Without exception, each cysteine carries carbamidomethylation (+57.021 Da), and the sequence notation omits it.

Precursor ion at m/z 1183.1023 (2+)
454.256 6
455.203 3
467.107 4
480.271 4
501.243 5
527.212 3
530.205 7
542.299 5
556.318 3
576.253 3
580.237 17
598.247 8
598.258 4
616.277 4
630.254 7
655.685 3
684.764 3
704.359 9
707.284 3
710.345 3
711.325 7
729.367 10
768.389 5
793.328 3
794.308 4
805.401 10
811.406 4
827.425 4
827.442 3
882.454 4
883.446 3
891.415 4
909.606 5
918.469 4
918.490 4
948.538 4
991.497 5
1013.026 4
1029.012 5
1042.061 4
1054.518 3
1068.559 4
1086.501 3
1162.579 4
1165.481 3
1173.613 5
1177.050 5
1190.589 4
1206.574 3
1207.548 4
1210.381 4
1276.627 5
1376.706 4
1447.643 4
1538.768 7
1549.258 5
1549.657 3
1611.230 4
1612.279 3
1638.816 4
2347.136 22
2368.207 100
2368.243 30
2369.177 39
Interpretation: GGDISNAIVYVDKDLTPETTEK 0.90
Chemical formula: C102H165N25O39
Calculated monoisotopic mass: 2364.1697 Da
Matched intensity: 14%
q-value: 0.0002
From protein: Multifunctional fusion protein (fabZ, A0A3M7LD04)
Position in protein: 208-229
Species: Chryseobacterium nematophagum
Measured neutral mass: 2364.190 Da
Order not shown by the fragments: G1-D3, I4-V9, Y10-V11, D12-D14, P17-K22
Annotated peaks:
527.212 → b6-NH3
598.247 → b7-NH3
704.359 → y6
710.345 → b8-H2O
711.325 → b8-NH3
805.401 → y7
827.425 → b9
918.469 → y8
1068.559 → y19^2+
1276.627 → y11
1538.768 → y13

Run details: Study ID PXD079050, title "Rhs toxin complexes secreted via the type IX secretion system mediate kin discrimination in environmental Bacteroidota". The material is from Chryseobacterium nematophagum. Digested with trypsin. The instrument was timsTOF HT.